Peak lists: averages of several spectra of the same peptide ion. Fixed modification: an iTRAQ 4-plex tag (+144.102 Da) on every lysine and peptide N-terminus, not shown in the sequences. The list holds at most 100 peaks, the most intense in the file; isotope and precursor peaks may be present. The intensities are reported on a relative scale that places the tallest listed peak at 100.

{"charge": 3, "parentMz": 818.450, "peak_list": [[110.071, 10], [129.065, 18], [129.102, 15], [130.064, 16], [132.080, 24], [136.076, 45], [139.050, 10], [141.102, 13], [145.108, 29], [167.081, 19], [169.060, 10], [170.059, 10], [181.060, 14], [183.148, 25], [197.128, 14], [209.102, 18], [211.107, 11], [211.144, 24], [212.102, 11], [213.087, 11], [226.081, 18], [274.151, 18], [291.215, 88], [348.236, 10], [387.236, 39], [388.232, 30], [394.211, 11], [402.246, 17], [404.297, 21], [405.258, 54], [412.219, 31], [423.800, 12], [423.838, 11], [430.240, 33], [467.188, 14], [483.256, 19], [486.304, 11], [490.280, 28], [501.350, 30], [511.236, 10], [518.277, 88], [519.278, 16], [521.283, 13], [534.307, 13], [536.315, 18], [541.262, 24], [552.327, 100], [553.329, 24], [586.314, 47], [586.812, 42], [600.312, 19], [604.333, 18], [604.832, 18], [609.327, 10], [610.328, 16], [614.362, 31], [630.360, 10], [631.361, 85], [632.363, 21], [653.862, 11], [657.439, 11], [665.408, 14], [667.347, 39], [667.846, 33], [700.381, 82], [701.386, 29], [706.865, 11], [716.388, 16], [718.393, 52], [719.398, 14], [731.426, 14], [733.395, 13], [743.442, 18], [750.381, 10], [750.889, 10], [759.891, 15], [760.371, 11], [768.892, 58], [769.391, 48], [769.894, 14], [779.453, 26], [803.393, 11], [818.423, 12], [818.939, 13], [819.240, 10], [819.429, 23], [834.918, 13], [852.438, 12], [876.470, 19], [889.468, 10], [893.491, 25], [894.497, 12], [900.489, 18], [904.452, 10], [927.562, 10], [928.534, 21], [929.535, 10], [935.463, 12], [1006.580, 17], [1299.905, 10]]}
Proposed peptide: EIMISPLNELYINNIFNK 99%
Modifications: only the fixed ones; Formula: C107[13C]6H181N25[15N]2O31S; Monoisotopic mass: 2452.3280 Da; Share of listed intensity explained: 45%
Peaks accounted for: 136.076 Y immonium, 145.108 whole tag, 274.151 b_1, 291.215 y_1, 387.236 b_2, 388.232 y_2-17, 405.258 y_2, 412.219 internal SPLN, 490.280 a_3, 518.277 b_3, 519.278 internal ELYI, 552.327 y_3, 553.329 y_3 M+1, 631.361 b_4, 632.363 b_4 M+1, 665.408 y_4, 700.381 b_5-18, 701.386 b_5-18 M+1, 718.393 b_5, 719.398 b_5 M+1, 779.453 y_5, 876.470 y_6-17, 893.491 y_6, 894.497 y_6 M+1, 928.534 b_7, 929.535 b_7 M+1, 1006.580 y_7

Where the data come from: This one is from Plasmodium falciparum. Dissociation method: HCD.